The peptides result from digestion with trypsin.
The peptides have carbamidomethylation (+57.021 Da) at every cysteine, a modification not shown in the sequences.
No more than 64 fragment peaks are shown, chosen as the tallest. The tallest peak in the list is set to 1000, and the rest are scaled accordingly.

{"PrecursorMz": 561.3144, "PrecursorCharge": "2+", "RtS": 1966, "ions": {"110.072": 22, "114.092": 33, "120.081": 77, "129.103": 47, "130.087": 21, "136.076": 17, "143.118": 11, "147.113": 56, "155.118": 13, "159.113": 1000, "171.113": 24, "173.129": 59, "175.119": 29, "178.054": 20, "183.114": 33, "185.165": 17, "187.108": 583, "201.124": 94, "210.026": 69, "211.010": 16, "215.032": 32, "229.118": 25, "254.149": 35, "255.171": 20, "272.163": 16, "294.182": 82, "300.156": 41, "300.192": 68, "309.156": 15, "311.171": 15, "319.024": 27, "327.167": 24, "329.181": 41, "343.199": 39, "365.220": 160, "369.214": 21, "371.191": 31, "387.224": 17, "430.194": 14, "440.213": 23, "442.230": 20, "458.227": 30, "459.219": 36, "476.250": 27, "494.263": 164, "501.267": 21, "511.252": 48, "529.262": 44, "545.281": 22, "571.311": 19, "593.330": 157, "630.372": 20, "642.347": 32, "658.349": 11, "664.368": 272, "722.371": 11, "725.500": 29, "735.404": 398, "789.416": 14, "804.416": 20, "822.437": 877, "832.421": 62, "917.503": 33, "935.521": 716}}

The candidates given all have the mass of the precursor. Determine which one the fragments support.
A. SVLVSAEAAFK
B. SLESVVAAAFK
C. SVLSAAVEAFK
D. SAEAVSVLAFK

It is C, SVLSAAVEAFK. Matched b and y fragment ions: 7 for A, 5 for B, 12 for C and 4 for D.

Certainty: 0.99
Explained peaks:
ion	m/z
y1 +K	147.11
y2 +F	294.18
y3 +A	365.22
y4 +E	494.26
y5 +V	593.33
y6 +A	664.37
y7 +A	735.40
y8 +S	822.44
y9 +L	935.52
b2 +SV	187.11
b3 +L	300.19
b4 +S	387.22
y1-H2O	129.10
y1-NH3	130.09
y4-H2O	476.25
y9-H2O	917.50
b4-H2O	369.21
a2	159.11
internal-AV-CO	143.12
internal-AV	171.11
internal-LS-CO	173.13
internal-LS-H2O	183.11
internal-LS	201.12
internal-VE	229.12
internal-LSA-H2O	254.15
internal-LSA	272.16
internal-AVE	300.16
internal-SAAV	329.18
internal-LSAA	343.20
internal-AAVE	371.19
F immonium	120.08